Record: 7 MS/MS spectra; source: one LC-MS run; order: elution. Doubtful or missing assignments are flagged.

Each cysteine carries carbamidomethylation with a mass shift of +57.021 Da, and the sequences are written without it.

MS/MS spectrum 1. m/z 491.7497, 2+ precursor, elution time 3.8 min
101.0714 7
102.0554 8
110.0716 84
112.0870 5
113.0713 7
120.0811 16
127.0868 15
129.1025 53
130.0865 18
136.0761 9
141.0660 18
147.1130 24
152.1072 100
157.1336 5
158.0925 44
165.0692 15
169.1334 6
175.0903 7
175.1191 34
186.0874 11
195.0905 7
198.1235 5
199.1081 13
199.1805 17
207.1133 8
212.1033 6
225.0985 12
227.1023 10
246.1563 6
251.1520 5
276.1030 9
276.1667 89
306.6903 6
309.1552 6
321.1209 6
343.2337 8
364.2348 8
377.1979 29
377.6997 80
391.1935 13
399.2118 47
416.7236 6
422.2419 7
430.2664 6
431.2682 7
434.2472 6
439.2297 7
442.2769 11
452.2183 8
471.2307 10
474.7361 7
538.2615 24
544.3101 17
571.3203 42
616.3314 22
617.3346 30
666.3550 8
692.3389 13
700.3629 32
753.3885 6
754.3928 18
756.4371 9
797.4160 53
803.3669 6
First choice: NAPEEK[+68.0262]AR
P(correct): 90%
Runners-up: n/a
Chemical formula: C41H67N13O15; Order not shown by the fragments: N1-A2
Annotation:
101.0714 7 unassigned
102.0554 8 imm(E)
110.0716 84 unassigned
112.0870 5 imm(R-NH3)
113.0713 7 unassigned
120.0811 16 unassigned
127.0868 15 unassigned
129.1025 53 unassigned
130.0865 18 unassigned
136.0761 9 unassigned
141.0660 18 unassigned
147.1130 24 unassigned
152.1072 100 unassigned
157.1336 5 unassigned
158.0925 44 a2
165.0692 15 unassigned
169.1334 6 unassigned
175.0903 7 unassigned
175.1191 34 y1
186.0874 11 b2
195.0905 7 unassigned
198.1235 5 unassigned
199.1081 13 unassigned
199.1805 17 unassigned
207.1133 8 unassigned
212.1033 6 unassigned
225.0985 12 unassigned
227.1023 10 unassigned
246.1563 6 y2
251.1520 5 unassigned
276.1030 9 unassigned
276.1667 89 unassigned
306.6903 6 unassigned
309.1552 6 unassigned
321.1209 6 unassigned
343.2337 8 unassigned
364.2348 8 unassigned
377.1979 29 unassigned
377.6997 80 unassigned
391.1935 13 unassigned
399.2118 47 y6++
416.7236 6 unassigned
422.2419 7 unassigned
430.2664 6 unassigned
431.2682 7 unassigned
434.2472 6 unassigned
439.2297 7 unassigned
442.2769 11 y3
452.2183 8 unassigned
471.2307 10 unassigned
474.7361 7 unassigned
538.2615 24 unassigned
544.3101 17 unassigned
571.3203 42 y4
616.3314 22 unassigned
617.3346 30 unassigned
666.3550 8 unassigned
692.3389 13 unassigned
700.3629 32 y5
753.3885 6 unassigned
754.3928 18 unassigned
756.4371 9 unassigned
797.4160 53 y6
803.3669 6 unassigned

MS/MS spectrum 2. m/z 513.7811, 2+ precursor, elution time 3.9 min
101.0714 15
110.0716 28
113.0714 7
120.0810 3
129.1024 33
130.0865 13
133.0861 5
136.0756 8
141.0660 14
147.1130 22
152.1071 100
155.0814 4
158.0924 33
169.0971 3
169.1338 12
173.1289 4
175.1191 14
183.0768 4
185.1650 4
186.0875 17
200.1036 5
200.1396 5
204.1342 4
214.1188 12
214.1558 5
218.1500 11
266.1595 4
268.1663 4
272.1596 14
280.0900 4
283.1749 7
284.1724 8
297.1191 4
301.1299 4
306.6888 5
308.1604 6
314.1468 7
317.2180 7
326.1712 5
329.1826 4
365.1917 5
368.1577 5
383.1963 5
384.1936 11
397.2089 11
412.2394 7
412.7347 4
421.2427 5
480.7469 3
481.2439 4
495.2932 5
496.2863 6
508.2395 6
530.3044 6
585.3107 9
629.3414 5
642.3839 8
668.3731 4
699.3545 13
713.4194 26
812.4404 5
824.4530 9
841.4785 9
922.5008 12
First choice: NAQAEK[+68.0262]VAK
P(correct): 90%
Runners-up: n/a
Chemical formula: C44H75N13O15; Order not shown by the fragments: N1-A2, E5-K6
Annotation:
101.0714 15 imm(Q)
110.0716 28 unassigned
113.0714 7 unassigned
120.0810 3 unassigned
129.1024 33 y1-H2O
130.0865 13 y1-NH3
133.0861 5 unassigned
136.0756 8 unassigned
141.0660 14 unassigned
147.1130 22 y1
152.1071 100 unassigned
155.0814 4 unassigned
158.0924 33 a2
169.0971 3 unassigned
169.1338 12 unassigned
173.1289 4 unassigned
175.1191 14 unassigned
183.0768 4 unassigned
185.1650 4 unassigned
186.0875 17 b2
200.1036 5 unassigned
200.1396 5 y2-H2O
204.1342 4 unassigned
214.1188 12 unassigned
214.1558 5 unassigned
218.1500 11 y2
266.1595 4 unassigned
268.1663 4 unassigned
272.1596 14 unassigned
280.0900 4 unassigned
283.1749 7 unassigned
284.1724 8 unassigned
297.1191 4 b3-NH3
301.1299 4 unassigned
306.6888 5 unassigned
308.1604 6 unassigned
314.1468 7 b3
317.2180 7 y3
326.1712 5 unassigned
329.1826 4 unassigned
365.1917 5 unassigned
368.1577 5 b4-NH3
383.1963 5 unassigned
384.1936 11 unassigned
397.2089 11 int(AEK[+68.0262])
412.2394 7 y7-H2O++
412.7347 4 unassigned
421.2427 5 y7++
480.7469 3 unassigned
481.2439 4 unassigned
495.2932 5 unassigned
496.2863 6 unassigned
508.2395 6 unassigned
530.3044 6 unassigned
585.3107 9 unassigned
629.3414 5 unassigned
642.3839 8 y5
668.3731 4 unassigned
699.3545 13 unassigned
713.4194 26 y6
812.4404 5 unassigned
824.4530 9 y7-NH3
841.4785 9 y7
922.5008 12 unassigned

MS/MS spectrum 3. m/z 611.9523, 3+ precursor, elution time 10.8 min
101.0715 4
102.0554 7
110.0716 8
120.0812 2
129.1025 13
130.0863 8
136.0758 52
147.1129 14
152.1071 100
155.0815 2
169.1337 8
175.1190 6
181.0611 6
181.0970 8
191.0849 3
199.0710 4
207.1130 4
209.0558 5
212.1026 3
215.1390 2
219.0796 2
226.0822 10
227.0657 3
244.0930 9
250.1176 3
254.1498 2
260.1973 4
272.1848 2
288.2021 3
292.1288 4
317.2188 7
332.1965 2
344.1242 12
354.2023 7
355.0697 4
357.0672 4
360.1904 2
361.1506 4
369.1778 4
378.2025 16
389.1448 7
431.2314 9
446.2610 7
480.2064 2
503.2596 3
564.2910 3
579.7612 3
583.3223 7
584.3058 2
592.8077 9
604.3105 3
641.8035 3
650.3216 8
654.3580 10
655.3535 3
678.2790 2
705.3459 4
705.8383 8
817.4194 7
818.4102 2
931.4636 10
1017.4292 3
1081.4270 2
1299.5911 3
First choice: ENYQN[+0.9840]GK[+68.0262]NYAHEGLK
P(correct): 90%
Runners-up: n/a
Chemical formula: C80H116N22O28; Order not shown by the fragments: E1-N2, Y3-Q4
Annotation:
101.0715 4 imm(Q)
102.0554 7 a1
110.0716 8 imm(H)
120.0812 2 unassigned
129.1025 13 y1-H2O
130.0863 8 y1-NH3
136.0758 52 imm(Y)
147.1129 14 y1
152.1071 100 unassigned
155.0815 2 unassigned
169.1337 8 unassigned
175.1190 6 unassigned
181.0611 6 unassigned
181.0970 8 unassigned
191.0849 3 unassigned
199.0710 4 unassigned
207.1130 4 unassigned
209.0558 5 unassigned
212.1026 3 unassigned
215.1390 2 unassigned
219.0796 2 unassigned
226.0822 10 b2-H2O
227.0657 3 b2-NH3
244.0930 9 b2
250.1176 3 unassigned
254.1498 2 int(GK[+68.0262])
260.1973 4 y2
272.1848 2 unassigned
288.2021 3 unassigned
292.1288 4 int(YQ)
317.2188 7 y3
332.1965 2 unassigned
344.1242 12 unassigned
354.2023 7 unassigned
355.0697 4 unassigned
357.0672 4 unassigned
360.1904 2 unassigned
361.1506 4 unassigned
369.1778 4 int(N[+0.9840]GK[+68.0262])
378.2025 16 unassigned
389.1448 7 b3-H2O
431.2314 9 unassigned
446.2610 7 y4
480.2064 2 unassigned
503.2596 3 unassigned
564.2910 3 y9++
579.7612 3 unassigned
583.3223 7 y5
584.3058 2 unassigned
592.8077 9 y10++
604.3105 3 unassigned
641.8035 3 y11-NH3++
650.3216 8 y11++
654.3580 10 y6
655.3535 3 unassigned
678.2790 2 unassigned
705.3459 4 y12-H2O++
705.8383 8 y12-NH3++
817.4194 7 y7
818.4102 2 unassigned
931.4636 10 y8
1017.4292 3 b8
1081.4270 2 unassigned
1299.5911 3 unassigned

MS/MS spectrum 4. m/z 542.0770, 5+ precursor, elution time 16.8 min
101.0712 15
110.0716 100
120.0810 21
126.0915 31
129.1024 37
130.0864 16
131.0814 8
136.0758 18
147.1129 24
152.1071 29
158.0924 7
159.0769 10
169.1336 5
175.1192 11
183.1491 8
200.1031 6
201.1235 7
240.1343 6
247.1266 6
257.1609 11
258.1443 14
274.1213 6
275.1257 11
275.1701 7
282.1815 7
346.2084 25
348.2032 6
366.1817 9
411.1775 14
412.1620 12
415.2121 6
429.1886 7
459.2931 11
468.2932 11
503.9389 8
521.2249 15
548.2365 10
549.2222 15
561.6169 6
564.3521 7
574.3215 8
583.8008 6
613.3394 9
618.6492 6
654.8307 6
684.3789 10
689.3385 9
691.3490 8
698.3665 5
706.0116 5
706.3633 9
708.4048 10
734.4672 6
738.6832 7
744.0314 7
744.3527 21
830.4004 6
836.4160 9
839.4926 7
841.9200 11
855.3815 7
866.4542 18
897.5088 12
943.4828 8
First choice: QYHHPLAIHLDHHTK[+42.0106]FDDIAQK
P(correct): 35%
Runners-up: something else, probability 65%
Annotation:
101.0712 15 a1
110.0716 100 imm(H)
120.0810 21 imm(F)
126.0915 31 imm(K(ac)-NH3)
129.1024 37 y1-H2O
130.0864 16 y1-NH3
131.0814 8 unassigned
136.0758 18 imm(Y)
147.1129 24 y1
152.1071 29 unassigned
158.0924 7 unassigned
159.0769 10 unassigned
169.1336 5 unassigned
175.1192 11 unassigned
183.1491 8 unassigned
200.1031 6 int(AQ)
201.1235 7 unassigned
240.1343 6 unassigned
247.1266 6 unassigned
257.1609 11 y2-H2O
258.1443 14 y2-NH3
274.1213 6 b2-H2O
275.1257 11 int(HH)
275.1701 7 y2
282.1815 7 int(PLA)
346.2084 25 y3
348.2032 6 int(HPL)
366.1817 9 unassigned
411.1775 14 b3-H2O
412.1620 12 b3-NH3
415.2121 6 b7-H2O++
429.1886 7 b3
459.2931 11 y4
468.2932 11 unassigned
503.9389 8 unassigned
521.2249 15 unassigned
548.2365 10 b4-H2O
549.2222 15 b4-NH3
561.6169 6 unassigned
564.3521 7 unassigned
574.3215 8 y5
583.8008 6 unassigned
613.3394 9 unassigned
618.6492 6 unassigned
654.8307 6 b11-NH3++
684.3789 10 unassigned
689.3385 9 unassigned
691.3490 8 y11++
698.3665 5 unassigned
706.0116 5 unassigned
706.3633 9 unassigned
708.4048 10 unassigned
734.4672 6 unassigned
738.6832 7 unassigned
744.0314 7 unassigned
744.3527 21 unassigned
830.4004 6 b7-NH3
836.4160 9 y7
839.4926 7 unassigned
841.9200 11 b14-H2O++
855.3815 7 unassigned
866.4542 18 unassigned
897.5088 12 unassigned
943.4828 8 b8-NH3

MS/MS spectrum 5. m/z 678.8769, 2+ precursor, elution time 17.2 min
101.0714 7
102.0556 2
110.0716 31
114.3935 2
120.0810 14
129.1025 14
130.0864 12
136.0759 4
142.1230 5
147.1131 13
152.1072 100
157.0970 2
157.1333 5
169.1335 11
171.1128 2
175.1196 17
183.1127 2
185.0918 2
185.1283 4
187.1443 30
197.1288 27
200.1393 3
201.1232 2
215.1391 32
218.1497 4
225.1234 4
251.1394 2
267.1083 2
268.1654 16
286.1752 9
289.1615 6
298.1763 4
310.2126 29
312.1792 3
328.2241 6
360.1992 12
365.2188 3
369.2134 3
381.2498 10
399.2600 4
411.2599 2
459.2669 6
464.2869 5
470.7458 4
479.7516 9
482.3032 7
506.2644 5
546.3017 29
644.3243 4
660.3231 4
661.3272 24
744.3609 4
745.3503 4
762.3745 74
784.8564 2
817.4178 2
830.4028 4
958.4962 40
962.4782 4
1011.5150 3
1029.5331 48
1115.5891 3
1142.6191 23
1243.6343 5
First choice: ITLAK[+68.0262]TDSVANR
P(correct): 90%
Runners-up: n/a
Chemical formula: C58H101N17O20; Order not shown by the fragments: I1-T2
Annotation:
101.0714 7 unassigned
102.0556 2 unassigned
110.0716 31 unassigned
114.3935 2 unassigned
120.0810 14 unassigned
129.1025 14 unassigned
130.0864 12 unassigned
136.0759 4 unassigned
142.1230 5 unassigned
147.1131 13 unassigned
152.1072 100 unassigned
157.0970 2 unassigned
157.1333 5 int(LA-CO)
169.1335 11 unassigned
171.1128 2 int(VA)
175.1196 17 y1
183.1127 2 unassigned
185.0918 2 unassigned
185.1283 4 int(LA)
187.1443 30 a2
197.1288 27 b2-H2O
200.1393 3 unassigned
201.1232 2 unassigned
215.1391 32 b2
218.1497 4 unassigned
225.1234 4 unassigned
251.1394 2 unassigned
267.1083 2 unassigned
268.1654 16 int(AK[+68.0262])
286.1752 9 int(TLA)
289.1615 6 y2
298.1763 4 int(K[+68.0262]T)
310.2126 29 b3-H2O
312.1792 3 unassigned
328.2241 6 b3
360.1992 12 y3
365.2188 3 unassigned
369.2134 3 int(AK[+68.0262]T)
381.2498 10 b4-H2O
399.2600 4 b4
411.2599 2 unassigned
459.2669 6 y4
464.2869 5 unassigned
470.7458 4 y8-H2O++
479.7516 9 y8++
482.3032 7 unassigned
506.2644 5 y9-H2O++
546.3017 29 y5
644.3243 4 unassigned
660.3231 4 unassigned
661.3272 24 y6
744.3609 4 y7-H2O
745.3503 4 y7-NH3
762.3745 74 y7
784.8564 2 unassigned
817.4178 2 unassigned
830.4028 4 unassigned
958.4962 40 y8
962.4782 4 unassigned
1011.5150 3 y9-H2O
1029.5331 48 y9
1115.5891 3 unassigned
1142.6191 23 y10
1243.6343 5 unassigned

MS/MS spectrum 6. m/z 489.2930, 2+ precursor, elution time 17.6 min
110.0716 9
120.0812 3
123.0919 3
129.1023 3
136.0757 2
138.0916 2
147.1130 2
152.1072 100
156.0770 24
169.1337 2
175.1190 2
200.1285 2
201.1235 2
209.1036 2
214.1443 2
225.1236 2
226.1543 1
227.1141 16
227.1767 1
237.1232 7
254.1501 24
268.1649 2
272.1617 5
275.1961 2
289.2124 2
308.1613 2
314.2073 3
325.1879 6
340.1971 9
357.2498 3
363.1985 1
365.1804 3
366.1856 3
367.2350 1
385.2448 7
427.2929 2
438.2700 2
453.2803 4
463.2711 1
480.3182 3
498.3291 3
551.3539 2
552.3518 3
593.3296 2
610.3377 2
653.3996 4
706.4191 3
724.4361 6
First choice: GK[+68.0262]ATVILAH
P(correct): 90%
Runners-up: n/a
Chemical formula: C45H76N12O12; Order not shown by the fragments: G1-K2
Annotation:
110.0716 9 imm(H)
120.0812 3 unassigned
123.0919 3 unassigned
129.1023 3 unassigned
136.0757 2 unassigned
138.0916 2 unassigned
147.1130 2 unassigned
152.1072 100 unassigned
156.0770 24 y1
169.1337 2 unassigned
175.1190 2 unassigned
200.1285 2 unassigned
201.1235 2 int(TV)
209.1036 2 y2-H2O
214.1443 2 unassigned
225.1236 2 unassigned
226.1543 1 a2
227.1141 16 y2
227.1767 1 int(IL)
237.1232 7 b2-NH3
254.1501 24 b2
268.1649 2 int(K[+68.0262]A)
272.1617 5 int(ATV)
275.1961 2 unassigned
289.2124 2 unassigned
308.1613 2 b3-NH3
314.2073 3 int(TVI)
325.1879 6 b3
340.1971 9 y3
357.2498 3 unassigned
363.1985 1 unassigned
365.1804 3 unassigned
366.1856 3 unassigned
367.2350 1 b7-H2O++
385.2448 7 int(ATVI)
427.2929 2 int(TVIL)
438.2700 2 unassigned
453.2803 4 y4
463.2711 1 unassigned
480.3182 3 unassigned
498.3291 3 unassigned
551.3539 2 unassigned
552.3518 3 y5
593.3296 2 unassigned
610.3377 2 unassigned
653.3996 4 y6
706.4191 3 y7-H2O
724.4361 6 y7

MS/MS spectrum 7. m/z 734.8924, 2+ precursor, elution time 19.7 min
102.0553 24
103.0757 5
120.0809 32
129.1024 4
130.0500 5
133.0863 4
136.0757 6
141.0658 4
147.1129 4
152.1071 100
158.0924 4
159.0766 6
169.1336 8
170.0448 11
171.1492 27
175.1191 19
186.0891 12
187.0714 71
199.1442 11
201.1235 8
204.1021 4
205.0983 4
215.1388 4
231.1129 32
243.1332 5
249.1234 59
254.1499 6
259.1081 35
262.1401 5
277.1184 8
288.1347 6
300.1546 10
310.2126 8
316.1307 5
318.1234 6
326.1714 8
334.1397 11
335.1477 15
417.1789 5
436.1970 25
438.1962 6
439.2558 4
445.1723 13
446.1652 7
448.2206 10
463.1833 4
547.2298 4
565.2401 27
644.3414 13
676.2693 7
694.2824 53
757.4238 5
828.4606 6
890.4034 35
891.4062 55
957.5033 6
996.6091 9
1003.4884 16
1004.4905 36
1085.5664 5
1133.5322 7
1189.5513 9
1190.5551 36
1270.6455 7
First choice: VVGQQEAIK[+68.0262]WDK
P(correct): 40%
Runners-up: something else, probability 60%
Annotation:
102.0553 24 imm(E)
103.0757 5 unassigned
120.0809 32 unassigned
129.1024 4 y1-H2O
130.0500 5 unassigned
133.0863 4 unassigned
136.0757 6 unassigned
141.0658 4 unassigned
147.1129 4 y1
152.1071 100 unassigned
158.0924 4 unassigned
159.0766 6 unassigned
169.1336 8 unassigned
170.0448 11 unassigned
171.1492 27 a2
175.1191 19 unassigned
186.0891 12 unassigned
187.0714 71 unassigned
199.1442 11 b2
201.1235 8 unassigned
204.1021 4 unassigned
205.0983 4 unassigned
215.1388 4 unassigned
231.1129 32 unassigned
243.1332 5 unassigned
249.1234 59 unassigned
254.1499 6 unassigned
259.1081 35 unassigned
262.1401 5 y2
277.1184 8 unassigned
288.1347 6 unassigned
300.1546 10 unassigned
310.2126 8 unassigned
316.1307 5 unassigned
318.1234 6 unassigned
326.1714 8 unassigned
334.1397 11 unassigned
335.1477 15 unassigned
417.1789 5 unassigned
436.1970 25 unassigned
438.1962 6 unassigned
439.2558 4 unassigned
445.1723 13 unassigned
446.1652 7 unassigned
448.2206 10 y3
463.1833 4 unassigned
547.2298 4 unassigned
565.2401 27 unassigned
644.3414 13 y4
676.2693 7 unassigned
694.2824 53 unassigned
757.4238 5 y5
828.4606 6 y6
890.4034 35 unassigned
891.4062 55 unassigned
957.5033 6 y7
996.6091 9 unassigned
1003.4884 16 unassigned
1004.4905 36 unassigned
1085.5664 5 y8
1133.5322 7 unassigned
1189.5513 9 unassigned
1190.5551 36 unassigned
1270.6455 7 y10

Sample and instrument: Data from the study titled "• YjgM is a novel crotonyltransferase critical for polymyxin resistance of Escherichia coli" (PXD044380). Organism of origin: Escherichia coli. Experimental condition: material: whole-cell protein; genotype: wild type; extract: crotonyl-lysine peptide enrichment. The protease here was trypsin. Run on Q Exactive, fragmented with HCD.